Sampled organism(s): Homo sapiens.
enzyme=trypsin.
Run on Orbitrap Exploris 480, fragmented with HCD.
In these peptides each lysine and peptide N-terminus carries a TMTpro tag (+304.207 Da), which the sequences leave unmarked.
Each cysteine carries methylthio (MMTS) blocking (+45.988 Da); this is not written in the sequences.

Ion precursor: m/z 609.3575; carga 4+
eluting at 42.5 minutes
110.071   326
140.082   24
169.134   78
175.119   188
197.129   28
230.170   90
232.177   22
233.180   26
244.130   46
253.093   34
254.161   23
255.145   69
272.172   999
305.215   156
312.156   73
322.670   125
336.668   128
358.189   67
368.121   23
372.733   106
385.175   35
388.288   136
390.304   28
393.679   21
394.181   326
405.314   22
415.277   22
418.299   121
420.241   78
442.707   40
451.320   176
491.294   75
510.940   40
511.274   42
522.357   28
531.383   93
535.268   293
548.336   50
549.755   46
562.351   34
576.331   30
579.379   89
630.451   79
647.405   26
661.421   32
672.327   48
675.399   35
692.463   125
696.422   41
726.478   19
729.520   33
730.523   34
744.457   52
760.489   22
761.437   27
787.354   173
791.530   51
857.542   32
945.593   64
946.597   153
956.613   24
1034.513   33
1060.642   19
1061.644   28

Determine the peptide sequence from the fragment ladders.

A precursor at m/z 609.3575 with charge 4+ means a neutral mass of 2433.401 Da.

The y-ion series, read from the C-terminus, with a start of 19.018 (water plus a proton):
y1 451.320: +432.302 = K(+304.21)
y2 579.379: +128.059 = Q
y3 692.463: +113.084 = L/I
y4 791.530: +99.067 = V
Gap from the last y ion to MH+: 1642.88 = a stretch that the mass alone does not identify

b ions read from the N-terminal end; the starting point is a proton (1.007):
b1 420.241: +419.234 = D with the terminal +304.21
b2 535.268: +115.027 = D
b3 672.327: +137.059 = H
b4 787.354: +115.027 = D

Joining the ladders at b 787.354 and y 791.530: 856.53 = a stretch that the mass alone does not identify

What the steps support is DDHD[856.53]VLQK; they leave the rest open. Each L may be isoleucine.

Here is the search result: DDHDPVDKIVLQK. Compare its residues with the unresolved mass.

856.53 Da is PVDK[TMTpro]I, whose residues add up to 856.534.
The peptide's calculated mass is 2433.405 Da.

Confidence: very high
Peak annotations: H immonium 110.071, b4^2 394.181, b2 535.268, y1 451.320, b4 787.354, tag ion 305.215, b3^2 336.668, y3 692.463, y2 579.379, b1 420.241, int. DPV 312.156, int. PVDK 744.457, y4 791.530, b3 672.327, b7^2 549.755, b8^3+i 511.274, b8^3 510.940, b5^2 442.707, b4-H2O^2 385.175, y2-NH3 562.351, int. DKI 661.421, int. PVDKI 857.542, int. VDK 647.405, int. PVDKIV 956.613, int. DHD 368.121, int. VDKI 760.489, y7^2 726.478